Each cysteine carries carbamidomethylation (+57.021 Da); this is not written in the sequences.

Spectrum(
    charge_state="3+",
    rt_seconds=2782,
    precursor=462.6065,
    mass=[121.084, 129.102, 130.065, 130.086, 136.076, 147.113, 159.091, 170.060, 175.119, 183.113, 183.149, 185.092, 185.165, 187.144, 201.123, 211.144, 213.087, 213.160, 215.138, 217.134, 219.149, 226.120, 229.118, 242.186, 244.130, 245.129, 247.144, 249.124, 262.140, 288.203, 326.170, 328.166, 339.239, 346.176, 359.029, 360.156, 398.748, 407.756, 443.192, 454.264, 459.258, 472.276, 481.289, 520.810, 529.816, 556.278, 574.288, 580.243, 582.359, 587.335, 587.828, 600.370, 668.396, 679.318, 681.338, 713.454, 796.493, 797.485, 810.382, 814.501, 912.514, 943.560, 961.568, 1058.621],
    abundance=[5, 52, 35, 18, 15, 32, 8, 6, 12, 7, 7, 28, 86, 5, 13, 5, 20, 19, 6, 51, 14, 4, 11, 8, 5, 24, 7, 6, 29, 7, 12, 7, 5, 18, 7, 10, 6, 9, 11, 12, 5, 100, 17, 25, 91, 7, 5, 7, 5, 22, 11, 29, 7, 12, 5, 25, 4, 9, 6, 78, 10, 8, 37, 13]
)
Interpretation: VLDPFTIKPLDK, secure
PTMs: none | Precursor mass error: +0.8 ppm | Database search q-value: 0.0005 | Observed mass: 1384.798 Da
Ions assigned: y1-H2O 129.102, y1-NH3 130.086, y1 147.113, internal PL-CO 183.149, internal DP-CO 185.092, a2 185.165, internal TI-CO 187.144, internal LD-CO 201.123, internal PL 211.144, internal DP 213.087, b2 213.160, internal TI 215.138, internal PF-CO 217.134, internal LD 229.118, internal IK 242.186, y2-H2O 244.130, internal PF 245.129, internal FT 249.124, y2 262.140, internal LDP 326.170, internal PFT-H2O 328.166, internal IKP 339.239, internal PFT 346.176, internal DPF 360.156, y7-H2O++ 398.748, y7++ 407.756, y4-H2O 454.264, internal PFTI 459.258, y4 472.276, y8++ 481.289, y9-H2O++ 520.810, y9++ 529.816, y5-H2O 582.359, y10++ 587.335, y5 600.370, y6 713.454, y7-H2O 796.493, y7-NH3 797.485, y7 814.501, y8-H2O 943.560, y8 961.568, y9 1058.621

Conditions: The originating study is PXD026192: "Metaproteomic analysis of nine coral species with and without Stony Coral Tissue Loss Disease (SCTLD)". Sample details: organism: Meandrina meandrites; material: coral nubbin (tissue with skeleton). Enzyme used for proteolysis: trypsin. Instrument | Orbitrap Fusion Lumos.